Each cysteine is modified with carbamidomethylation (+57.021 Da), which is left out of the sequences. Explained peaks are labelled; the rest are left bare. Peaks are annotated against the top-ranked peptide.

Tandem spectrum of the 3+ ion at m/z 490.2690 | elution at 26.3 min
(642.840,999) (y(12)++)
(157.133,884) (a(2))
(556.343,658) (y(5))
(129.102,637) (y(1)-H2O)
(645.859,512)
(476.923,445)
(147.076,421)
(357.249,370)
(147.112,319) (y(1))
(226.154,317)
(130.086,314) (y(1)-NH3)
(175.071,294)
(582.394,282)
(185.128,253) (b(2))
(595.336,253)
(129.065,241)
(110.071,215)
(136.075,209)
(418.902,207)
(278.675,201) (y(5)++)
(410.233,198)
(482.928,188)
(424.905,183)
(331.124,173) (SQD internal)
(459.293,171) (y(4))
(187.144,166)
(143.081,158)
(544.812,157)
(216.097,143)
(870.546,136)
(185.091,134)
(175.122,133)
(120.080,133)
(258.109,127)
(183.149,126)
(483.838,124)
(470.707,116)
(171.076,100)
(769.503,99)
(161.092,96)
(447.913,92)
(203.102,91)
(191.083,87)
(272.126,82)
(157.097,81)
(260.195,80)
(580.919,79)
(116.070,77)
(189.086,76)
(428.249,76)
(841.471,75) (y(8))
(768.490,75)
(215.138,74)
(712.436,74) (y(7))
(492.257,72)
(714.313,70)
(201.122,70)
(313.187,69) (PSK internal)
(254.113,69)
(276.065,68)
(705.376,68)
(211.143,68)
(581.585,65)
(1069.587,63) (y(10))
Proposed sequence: AISQDLEGVPPSKK 0.99
Modified residues: none
Elemental formula: C64H109N17O22
Backbone bonds with an ion: 7 of 13
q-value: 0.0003
Organism: Homo sapiens
Measured neutral mass: 1467.785 Da
Termini: one end was not made by the enzyme
Residues whose order the peaks leave open: A1-I2, S3-Q4, D5-L6, G8-V9, P11-K13

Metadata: The sample analysed here came from Homo sapiens. Structural study of the recombinant 13-subunit human PBAF chromatin remodeling complex bound to an in vitro acetylated nucleosome in the ADP-BeF3 state. Cross-linking mass spectrometry of the PBAF-nucleosome complex supported cryo-EM model building; the three runs are repeat injections of one cross-linked sample. Sample details: strain: Expi293F; material: purified recombinant PBAF complex bound to acetylated nucleosome; treatment: DSS cross-linking with ADP-BeF3. The sample was digested using trypsin. The mass spectrometer used was Q Exactive, with HCD as the fragmentation method.